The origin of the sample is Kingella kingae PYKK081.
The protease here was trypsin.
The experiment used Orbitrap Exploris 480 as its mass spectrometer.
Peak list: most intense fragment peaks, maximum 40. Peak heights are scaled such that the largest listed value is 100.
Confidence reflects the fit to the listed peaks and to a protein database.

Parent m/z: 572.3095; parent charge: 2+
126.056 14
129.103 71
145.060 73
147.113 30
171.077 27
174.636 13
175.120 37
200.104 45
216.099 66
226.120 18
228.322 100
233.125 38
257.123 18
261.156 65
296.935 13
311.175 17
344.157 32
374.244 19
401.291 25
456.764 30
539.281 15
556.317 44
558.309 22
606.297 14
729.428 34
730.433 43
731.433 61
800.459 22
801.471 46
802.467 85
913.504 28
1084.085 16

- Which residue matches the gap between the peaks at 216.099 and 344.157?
  Peak-to-peak difference 128.058; matches glutamine (Q), residue mass 128.059.

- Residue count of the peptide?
  Number of residues: 12.

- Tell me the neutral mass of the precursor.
  1142.604 Da. Working: subtract the proton mass 1.00728 from the m/z, then multiply by 2.

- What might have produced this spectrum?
  SGAQAGVQALNK (high, 99%)

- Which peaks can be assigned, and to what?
  b2 145.060
y1-H2O 129.103
b3 216.099
y2 261.156
y5-NH3 556.317
y7 729.428
b4 344.157
y1 147.113
y8 800.459
y3 374.244
int(GAQ) 257.123

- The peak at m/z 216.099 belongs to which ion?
  The peak at m/z 216.099 is the ion b3, which here means the first 3 residues (SGA), charge 1+.

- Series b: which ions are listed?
  b2, b3 and b4.

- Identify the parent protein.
  Cytolysin RtxA (rtxA, A1YKW7), residues 12 to 23 (not unique: other genes encoding it, 1).